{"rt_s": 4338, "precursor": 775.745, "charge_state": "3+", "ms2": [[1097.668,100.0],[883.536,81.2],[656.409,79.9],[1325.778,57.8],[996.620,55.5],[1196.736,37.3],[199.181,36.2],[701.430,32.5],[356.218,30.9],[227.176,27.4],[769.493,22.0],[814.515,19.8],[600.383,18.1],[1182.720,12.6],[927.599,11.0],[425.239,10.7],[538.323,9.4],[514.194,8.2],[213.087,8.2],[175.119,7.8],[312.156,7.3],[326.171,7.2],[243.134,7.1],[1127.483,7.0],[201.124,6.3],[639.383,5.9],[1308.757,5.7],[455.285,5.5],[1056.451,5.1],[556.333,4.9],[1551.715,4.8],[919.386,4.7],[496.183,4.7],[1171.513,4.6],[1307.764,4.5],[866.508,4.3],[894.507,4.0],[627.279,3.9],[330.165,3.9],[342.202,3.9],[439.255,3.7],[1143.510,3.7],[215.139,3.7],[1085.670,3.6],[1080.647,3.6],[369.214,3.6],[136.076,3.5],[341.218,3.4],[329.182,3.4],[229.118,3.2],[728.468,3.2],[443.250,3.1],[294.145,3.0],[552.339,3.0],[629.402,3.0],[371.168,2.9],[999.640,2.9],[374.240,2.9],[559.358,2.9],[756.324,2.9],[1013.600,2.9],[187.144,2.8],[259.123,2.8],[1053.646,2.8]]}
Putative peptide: EWDTIQAGGANPSALITGVVVAR
Match confidence: very likely, 90%
Alternatives: -
Elemental formula: C102H165N29O33
Calculated mass: 2324.2125 Da
Explained intensity: 15%
Bonds covered: 7 of 22
Neutral mass: 2324.213 Da
Order not shown by the fragments: E1-N11, S13-A14, G18-A22
What each peak is: y1+ = 175.12, y6+ = 600.38, y7+ = 701.43, y8+ = 814.52, y9+ = 927.60, y11+ = 1085.67, y12+ = 1182.72, b11+ = 1143.51, b4-H2O+ = 514.19, b5-H2O+ = 627.28, b6-NH3+ = 756.32
Likely interfering peptide: IIEVTINLPGTIIR, 2+, precursor 776.48. Ions: b2+ = 227.18, b3+ = 356.22, b4+ = 455.29, b5+ = 556.33, y5+ = 559.36, y6+ = 656.41, y7+ = 769.49, y8+ = 883.54, y9+ = 996.62, y10+ = 1097.67, y11+ = 1196.74, y12+ = 1325.78

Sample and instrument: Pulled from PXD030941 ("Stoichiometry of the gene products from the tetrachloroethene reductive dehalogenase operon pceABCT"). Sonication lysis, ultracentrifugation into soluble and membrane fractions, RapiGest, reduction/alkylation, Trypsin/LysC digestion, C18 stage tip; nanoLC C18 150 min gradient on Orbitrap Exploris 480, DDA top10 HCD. Proteins were digested with trypsin. Instrument of acquisition: Orbitrap Exploris 480.